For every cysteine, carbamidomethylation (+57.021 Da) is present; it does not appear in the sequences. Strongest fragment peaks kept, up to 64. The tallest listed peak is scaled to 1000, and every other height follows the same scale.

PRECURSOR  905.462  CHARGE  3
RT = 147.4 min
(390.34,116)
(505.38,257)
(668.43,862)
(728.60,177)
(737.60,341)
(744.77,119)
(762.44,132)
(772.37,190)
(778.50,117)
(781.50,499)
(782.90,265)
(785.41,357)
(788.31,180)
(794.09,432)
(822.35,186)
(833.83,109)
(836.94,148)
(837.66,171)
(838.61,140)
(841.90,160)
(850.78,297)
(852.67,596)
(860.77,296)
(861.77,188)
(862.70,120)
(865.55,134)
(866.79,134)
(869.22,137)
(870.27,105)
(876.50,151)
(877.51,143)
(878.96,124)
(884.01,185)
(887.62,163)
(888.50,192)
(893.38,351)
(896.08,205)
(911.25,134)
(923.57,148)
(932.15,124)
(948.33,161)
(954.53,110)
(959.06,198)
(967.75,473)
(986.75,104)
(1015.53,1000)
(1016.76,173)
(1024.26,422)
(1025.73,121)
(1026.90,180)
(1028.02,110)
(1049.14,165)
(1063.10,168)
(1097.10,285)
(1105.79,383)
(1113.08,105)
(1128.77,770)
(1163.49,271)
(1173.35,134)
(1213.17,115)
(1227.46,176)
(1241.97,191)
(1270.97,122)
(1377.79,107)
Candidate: IDTPFKDNSLDNLIIYALYDQSR
ID confidence: highly likely, 90%
PTMs: none
Formula: C122H188N30O40
Calculated monoisotopic mass: 2713.3599 Da
Matched intensity: 50%
Cleavages seen: 10 of 22
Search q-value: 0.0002
Protein: Uncharacterized protein (NWMN_1721, A0A0H3K982)
Location: 33-55
Residues whose order the peaks leave open: I1-L13
Explained peaks: y8 at 1015.53, y5 at 668.43, y9 at 1128.77, y7 at 852.67, y6 at 781.50, b17++ at 967.75, b14++ at 794.09, b18++ at 1024.26, b19++ at 1105.79, b13++ at 737.60, b15++ at 850.78, b20++ at 1163.49, y4 at 505.38, y10 at 1241.97, b13-H2O++ at 728.60, b21++ at 1227.46, b16++ at 932.15, b22++ at 1270.97, y3 at 390.34

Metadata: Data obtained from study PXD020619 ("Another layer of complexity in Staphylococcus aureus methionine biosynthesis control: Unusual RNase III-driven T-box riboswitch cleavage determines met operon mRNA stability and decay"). The sample analysed here came from Staphylococcus aureus subsp. aureus str. Newman. Conditions of this sample: strain: Newman; material: cells; medium: chemically defined medium without methionine; treatment: methionine addition after methionine deprivation; dose: 10 mM methionine; time: 60 min after methionine addition; method: Orbitrap Elite, label-free. Digestion: trypsin. Method used for fragmentation: CID. MS2 resolution: low (0.5 m/z tolerance).